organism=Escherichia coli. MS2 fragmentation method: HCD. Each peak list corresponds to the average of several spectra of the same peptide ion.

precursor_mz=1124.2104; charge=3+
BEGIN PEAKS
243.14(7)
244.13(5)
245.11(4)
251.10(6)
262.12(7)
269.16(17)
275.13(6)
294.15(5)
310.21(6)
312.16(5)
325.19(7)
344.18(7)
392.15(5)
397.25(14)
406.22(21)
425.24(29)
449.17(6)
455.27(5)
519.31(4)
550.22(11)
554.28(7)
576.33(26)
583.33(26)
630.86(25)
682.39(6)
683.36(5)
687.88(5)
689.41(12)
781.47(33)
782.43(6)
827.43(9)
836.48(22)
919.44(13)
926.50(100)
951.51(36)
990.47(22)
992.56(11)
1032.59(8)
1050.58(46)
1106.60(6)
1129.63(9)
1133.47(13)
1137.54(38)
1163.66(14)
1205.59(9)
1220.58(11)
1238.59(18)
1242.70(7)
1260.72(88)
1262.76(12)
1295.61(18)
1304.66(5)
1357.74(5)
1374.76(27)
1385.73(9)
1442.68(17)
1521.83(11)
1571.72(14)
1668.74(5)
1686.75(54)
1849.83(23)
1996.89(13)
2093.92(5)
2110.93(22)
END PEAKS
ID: Q(-17.03)TVIEGGNHAFTGFEDYFNPIVDFLGLHHL (99%)
Molecular formula: C158H220N38O45; Calculated monoisotopic mass: 3369.6095 Da; Protein match: Esterase YqiA (yqiA, P0A8Z7); Organism: Escherichia coli
Marked peaks:
  1260.72 y11
  1686.75 b16
  1050.58 y9
  1137.54 b11
  951.51 y8
  425.24 b4
  1374.76 y12
  576.33 y5
  630.86 y11^2+
  1849.83 b17
  990.47 b10
  2110.93 b19
  836.48 y7
  406.22 y3
  1295.61 b13
  1238.59 b12
  1442.68 b14
  269.16 y2
  397.25 a4
  1571.72 b15
  1163.66 y10
  1996.89 b18
  689.41 y6
  1521.83 y13
  1220.58 b12-18
  243.14 internal-IE
  325.19 internal-NPI
  1242.70 y11-18
  262.12 internal-FN
  554.28 b5
  449.17 internal-GFED
  275.13 internal-HH
  310.21 internal-PIV
  687.88 y12^2+
  312.16 b3
  294.15 b3-18
  2093.92 b19-17
  1357.74 y12-17
  1668.74 b16-18
  392.15 internal-FED
  519.31 y4